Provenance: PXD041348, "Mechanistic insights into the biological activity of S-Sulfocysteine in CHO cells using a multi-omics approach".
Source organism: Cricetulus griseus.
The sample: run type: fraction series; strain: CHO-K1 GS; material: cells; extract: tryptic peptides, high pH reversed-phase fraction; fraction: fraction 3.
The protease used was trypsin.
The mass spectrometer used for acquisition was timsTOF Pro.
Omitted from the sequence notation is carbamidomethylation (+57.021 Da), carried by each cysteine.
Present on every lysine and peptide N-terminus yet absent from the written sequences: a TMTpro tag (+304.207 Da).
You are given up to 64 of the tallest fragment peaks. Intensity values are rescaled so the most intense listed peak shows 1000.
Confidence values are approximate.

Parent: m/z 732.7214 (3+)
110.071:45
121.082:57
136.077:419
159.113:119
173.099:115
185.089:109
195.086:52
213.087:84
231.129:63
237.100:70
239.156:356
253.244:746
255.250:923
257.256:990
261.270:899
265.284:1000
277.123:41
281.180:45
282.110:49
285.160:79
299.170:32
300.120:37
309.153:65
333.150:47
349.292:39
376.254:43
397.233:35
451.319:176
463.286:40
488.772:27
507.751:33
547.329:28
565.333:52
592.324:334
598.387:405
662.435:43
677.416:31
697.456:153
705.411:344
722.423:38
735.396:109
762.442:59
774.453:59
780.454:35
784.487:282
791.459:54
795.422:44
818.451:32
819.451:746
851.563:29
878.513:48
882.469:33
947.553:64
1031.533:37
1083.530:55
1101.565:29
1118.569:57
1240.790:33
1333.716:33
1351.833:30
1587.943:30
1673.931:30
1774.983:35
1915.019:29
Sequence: ASELNPDSMYSVFK
Confidence in the match: 99%
Theoretical neutral mass: 2195.1430 Da | Precursor mass error: -0.3 ppm | Bond coverage: 12 of 13 | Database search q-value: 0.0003 | Precursor neutral mass: 2195.142 Da
Fragment assignments: 136.08 (Y immonium); 282.11 (internal PDS-18); 300.12 (internal PDS); 376.25 (b1); 451.32 (y1); 463.29 (b2); 592.32 (b3); 598.39 (y2); 677.42 (a4); 697.46 (y3); 705.41 (b4); 784.49 (y4); 791.46 (a5); 819.45 (b5); 947.55 (y5); 1031.53 (b7); 1118.57 (b8)